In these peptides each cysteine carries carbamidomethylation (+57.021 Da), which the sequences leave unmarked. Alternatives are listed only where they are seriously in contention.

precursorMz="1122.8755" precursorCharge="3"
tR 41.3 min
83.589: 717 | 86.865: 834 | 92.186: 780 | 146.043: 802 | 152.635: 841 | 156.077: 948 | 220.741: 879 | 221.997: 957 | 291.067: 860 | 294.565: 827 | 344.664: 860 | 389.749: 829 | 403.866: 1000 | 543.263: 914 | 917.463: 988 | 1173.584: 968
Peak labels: no ion series assigned
Peptide candidates: no confident match
Precursor neutral mass: 3365.605 Da

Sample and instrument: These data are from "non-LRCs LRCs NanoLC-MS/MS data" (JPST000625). Derived from Mus musculus. Proteome comparison of slowly dividing versus rapidly dividing embryonic neural progenitor cells from mouse lateral ganglionic eminence. H2B-GFP label retention after a single doxycycline pulse at E9.5 was used to sort CD133+CD24– progenitors at E17.5 into GFP++ (slowly dividing), GFP+ and GFP– (rapidly dividing) fractions. The sample: material: neural progenitor cells (CD133+CD24–), lateral ganglionic eminence; genotype: Tet-on H2B-GFP transgenic; treatment: doxycycline pulse at E9.5; time: embryonic day 17.5. Enzyme used for proteolysis: trypsin. The spectra were recorded on Q Exactive.